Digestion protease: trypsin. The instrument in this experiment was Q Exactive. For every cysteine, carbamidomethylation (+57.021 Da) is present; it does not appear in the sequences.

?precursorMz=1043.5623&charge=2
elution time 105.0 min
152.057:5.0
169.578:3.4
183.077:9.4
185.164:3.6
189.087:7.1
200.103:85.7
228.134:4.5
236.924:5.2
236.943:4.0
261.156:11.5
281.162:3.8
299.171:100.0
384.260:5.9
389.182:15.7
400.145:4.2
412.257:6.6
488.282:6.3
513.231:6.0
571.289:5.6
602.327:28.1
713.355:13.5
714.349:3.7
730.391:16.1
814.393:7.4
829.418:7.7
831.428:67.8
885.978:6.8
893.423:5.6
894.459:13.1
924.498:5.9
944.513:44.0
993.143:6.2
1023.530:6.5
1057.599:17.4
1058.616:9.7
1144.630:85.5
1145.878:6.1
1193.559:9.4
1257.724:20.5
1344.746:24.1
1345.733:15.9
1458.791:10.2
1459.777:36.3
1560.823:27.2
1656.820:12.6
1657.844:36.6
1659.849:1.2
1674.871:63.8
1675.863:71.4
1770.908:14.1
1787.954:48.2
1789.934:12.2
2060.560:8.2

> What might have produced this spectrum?
#1 AQVINTN[Deamidated]SLSLLTQNNLNK, 0.95

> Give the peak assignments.
- b2-NH3+, 183.077
- b2+, 200.103
- internal QV, 228.134
- y2+, 261.156
- b3-H2O+, 281.162
- b3+, 299.171
- a4+, 384.260
- b4+, 412.257
- y4+, 488.282
- y5+, 602.327
- y6-NH3+, 713.355
- y6+, 730.391
- y7+, 831.428
- y8+, 944.513
- y9+, 1057.599
- y10+, 1144.630
- y11+, 1257.724
- y12+, 1344.746
- y13+, 1459.777
- y14+, 1560.823
- y15-NH3+, 1657.844
- y15+, 1674.871
- y15+ isotope, 1675.863
- y16-NH3+, 1770.908
- y16+, 1787.954

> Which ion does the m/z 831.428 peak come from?
The peak at m/z 831.428 is the ion y7+, which here means the last 7 residues (TQNNLNK), charge 1+.

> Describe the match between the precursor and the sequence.
From the calculated m/z, 1043.5606, an error of +1.7 ppm follows.